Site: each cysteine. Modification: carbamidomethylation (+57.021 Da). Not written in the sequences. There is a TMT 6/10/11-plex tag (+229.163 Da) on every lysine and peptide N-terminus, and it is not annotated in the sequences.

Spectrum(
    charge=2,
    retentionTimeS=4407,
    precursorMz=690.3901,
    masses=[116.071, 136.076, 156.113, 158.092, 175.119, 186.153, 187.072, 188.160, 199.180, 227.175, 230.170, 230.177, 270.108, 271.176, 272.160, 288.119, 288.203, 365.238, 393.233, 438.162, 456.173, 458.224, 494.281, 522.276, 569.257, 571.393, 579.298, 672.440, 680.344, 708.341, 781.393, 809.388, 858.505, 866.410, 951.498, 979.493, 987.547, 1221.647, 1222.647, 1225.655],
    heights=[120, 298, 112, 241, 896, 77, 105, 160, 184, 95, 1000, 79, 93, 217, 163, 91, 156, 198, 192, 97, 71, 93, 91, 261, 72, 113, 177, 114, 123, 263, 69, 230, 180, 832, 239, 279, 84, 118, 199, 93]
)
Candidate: YEGETGLIIR
Posterior probability: 0.99
Lower-ranked matches: none
PTMs: only the fixed ones
Chemical formula: C59[13C]4H103N14[15N]O19
Explained intensity: 84%
Cleavages seen: 9 of 9
From protein: Transcription elongation factor SPT5 (Spt5, Q9V460)
Protein positions: 526-535
Taxon: Drosophila melanogaster
Marked peaks: 175.119 is y1 | 288.203 is y2 | 571.393 is y5 | 672.440 is y6 | 858.505 is y8 | 987.547 is y9 | 494.281 is y9 2+ | 393.233 is b1 | 522.276 is b2 | 579.298 is b3 | 708.341 is b4 | 809.388 is b5 | 866.410 is b6 | 979.493 is b7 | 158.092 is y1-NH3 | 271.176 is y2-NH3 | 365.238 is a1 | 680.344 is a4 | 781.393 is a5 | 951.498 is a7 | 187.072 is int EG | 199.180 is int LI-CO | 227.175 is int LI | 270.108 is int GET-H2O | 272.160 is int TGL | 288.119 is int GET | 136.076 is Imm-Y | 230.170 is tag ion

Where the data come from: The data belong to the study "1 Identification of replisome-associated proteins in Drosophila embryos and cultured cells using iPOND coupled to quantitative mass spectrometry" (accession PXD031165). The biological material was derived from Drosophila melanogaster. Recorded for this sample: material: whole embryos; time: 3-5 h after egg laying (post-MZT); extract: iPOND streptavidin pull-down of EdU-labelled nascent chromatin; multiplexed conditions: EdU pulse and thymidine chase replicates. The protease used was trypsin. Peptide fragmentation: HCD.